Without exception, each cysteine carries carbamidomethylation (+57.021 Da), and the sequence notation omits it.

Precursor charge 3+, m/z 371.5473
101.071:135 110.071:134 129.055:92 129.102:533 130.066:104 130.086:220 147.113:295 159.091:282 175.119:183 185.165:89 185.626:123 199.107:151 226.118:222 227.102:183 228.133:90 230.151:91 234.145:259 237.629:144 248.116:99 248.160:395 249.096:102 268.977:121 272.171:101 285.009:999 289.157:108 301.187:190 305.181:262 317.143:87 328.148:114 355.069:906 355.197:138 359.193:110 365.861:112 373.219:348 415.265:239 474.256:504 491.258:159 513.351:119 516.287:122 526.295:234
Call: KATPQIPETK, confident
Mods: none | Elemental formula: C49H85N13O16 | Matched intensity: 33% | Protein's organism: Mus musculus | Observed mass: 1111.620 Da | Order not fixed by the main ion series: K1-T3, P4-Q5, P7-E8
Annotation:
101.071 135 Q immonium
110.071 134 unknown
129.055 92 unknown
129.102 533 y1-H2O
130.066 104 unknown
130.086 220 y1-NH3
147.113 295 y1
159.091 282 unknown
175.119 183 unknown
185.165 89 unknown
185.626 123 unknown
199.107 151 unknown
226.118 222 unknown
227.102 183 unknown
228.133 90 unknown
230.151 91 y2-H2O
234.145 259 unknown
237.629 144 y4^2
248.116 99 unknown
248.160 395 y2
249.096 102 unknown
268.977 121 unknown
272.171 101 unknown
285.009 999 unknown
289.157 108 unknown
301.187 190 b3
305.181 262 unknown
317.143 87 unknown
328.148 114 int PET
355.069 906 unknown
355.197 138 unknown
359.193 110 y3-H2O
365.861 112 unknown
373.219 348 unknown
415.265 239 unknown
474.256 504 y4
491.258 159 unknown
513.351 119 unknown
516.287 122 unknown
526.295 234 b5

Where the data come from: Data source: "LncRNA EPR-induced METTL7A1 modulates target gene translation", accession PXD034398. Taxon: Mus musculus. Proteins were cut into peptides with trypsin. The spectra were recorded on Q Exactive.